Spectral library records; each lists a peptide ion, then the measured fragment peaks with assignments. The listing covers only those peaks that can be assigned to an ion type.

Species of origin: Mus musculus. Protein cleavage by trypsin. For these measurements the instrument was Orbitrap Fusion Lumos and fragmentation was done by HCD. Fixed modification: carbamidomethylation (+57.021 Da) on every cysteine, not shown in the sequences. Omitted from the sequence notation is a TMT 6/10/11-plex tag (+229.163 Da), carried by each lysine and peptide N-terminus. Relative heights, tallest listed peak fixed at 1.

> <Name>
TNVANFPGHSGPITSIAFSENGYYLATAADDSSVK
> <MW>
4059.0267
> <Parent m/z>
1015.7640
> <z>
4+
m/z | Intensity | assignment
---: | ---: | ---:
1193.62 | 0.26 | y10
1167.61 | 0.27 | b9
1122.58 | 0.38 | y9
1030.55 | 0.33 | b8
1021.54 | 0.47 | y8
950.50 | 0.61 | y7
948.01 | 0.58 | b17^2+ iso1
947.51 | 0.38 | b17^2+
911.99 | 0.17 | b16^2+
903.48 | 0.40 | b16-17^2+
902.98 | 0.20 | b16-18^2+
879.46 | 0.42 | y6
876.48 | 0.50 | b6
846.44 | 0.47 | b15-18^2+
802.92 | 0.33 | b14-18^2+
764.44 | 0.35 | y5
761.41 | 0.27 | b13^2+
747.41 | 0.23 | y5-17
729.41 | 0.38 | b5
656.34 | 0.22 | b11^2+
649.41 | 0.49 | y4
627.83 | 0.22 | b10^2+
615.37 | 0.17 | b4
562.38 | 0.22 | y3
544.33 | 0.17 | b3
475.35 | 0.28 | y2
376.28 | 1.00 | y1
230.17 | 0.83 | intact tag
136.08 | 0.74 | immonium Y
120.08 | 0.33 | immonium F
110.07 | 0.17 | immonium H
Assignment confidence: secure, 99%

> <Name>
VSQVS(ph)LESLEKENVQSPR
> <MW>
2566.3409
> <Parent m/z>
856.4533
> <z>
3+
m/z | Intensity | assignment
---: | ---: | ---:
1515.83 | 0.09 | y11
1071.07 | 0.10 | y17-98^2+
954.55 | 0.10 | b7-98
942.53 | 0.11 | b13-98^2+
823.80 | 0.34 | precursor-98^3+
758.42 | 0.12 | y11^2+
712.42 | 0.14 | b5-98
700.37 | 0.12 | y6
643.40 | 0.12 | b4
594.34 | 0.13 | y8^2+ iso1
593.84 | 0.12 | y8^2+
544.33 | 0.22 | b3
416.27 | 0.18 | b2
329.24 | 0.30 | b1
301.24 | 0.26 | a1
272.17 | 0.10 | y2
255.15 | 0.20 | y2-17
230.17 | 1.00 | intact tag
175.12 | 0.13 | y1
Assignment confidence: secure, 99%

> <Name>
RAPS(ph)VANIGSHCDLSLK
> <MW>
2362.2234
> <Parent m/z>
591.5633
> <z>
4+
m/z | Intensity | assignment
---: | ---: | ---:
964.53 | 0.37 | y6
804.50 | 0.46 | y5
689.48 | 0.45 | y4
651.37 | 0.15 | b11-98^2+
622.82 | 0.30 | b10-18^2+
582.84 | 0.56 | b10-98^2+
576.39 | 1.00 | y3
559.26 | 0.15 | b13^3+ iso1
558.93 | 0.13 | b13^3+
539.32 | 0.46 | b9-98^2+
510.81 | 0.17 | b8-98^2+
503.26 | 0.18 | b7^2+
489.36 | 0.45 | y2
454.27 | 0.34 | b7-98^2+
376.28 | 0.71 | y1
361.73 | 0.19 | b5-98^2+
312.20 | 0.46 | b4-98^2+
276.06 | 0.13 | internal CD
230.17 | 0.60 | intact tag
110.07 | 0.81 | immonium H
Assignment confidence: secure, 99%

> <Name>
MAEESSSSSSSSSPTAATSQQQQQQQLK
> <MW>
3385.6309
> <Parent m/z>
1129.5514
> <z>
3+
m/z | Intensity | assignment
---: | ---: | ---:
1473.62 | 0.17 | b13
1455.61 | 0.20 | b13-18
1445.63 | 0.18 | a13
1257.71 | 0.18 | y8
1212.53 | 0.30 | b10
1194.51 | 0.19 | b10-18
1125.50 | 0.21 | b9
1038.46 | 0.24 | b8
1020.45 | 0.15 | b8-18
1001.60 | 0.29 | y6
984.57 | 0.14 | y6-17
951.43 | 0.31 | b7
873.54 | 0.28 | y5
864.40 | 0.34 | b6
846.39 | 0.21 | b6-18
777.37 | 0.27 | b5
745.48 | 0.29 | y4
728.45 | 0.17 | y4-17
690.33 | 0.36 | b4
617.42 | 0.32 | y3
600.39 | 0.16 | y3-17
561.29 | 0.26 | b3
489.36 | 0.47 | y2
432.25 | 0.15 | b2
385.18 | 0.14 | internal QQQ
376.28 | 0.79 | y1
361.21 | 0.23 | b1
257.12 | 0.14 | internal QQ
230.17 | 1.00 | intact tag
Assignment confidence: secure, 99%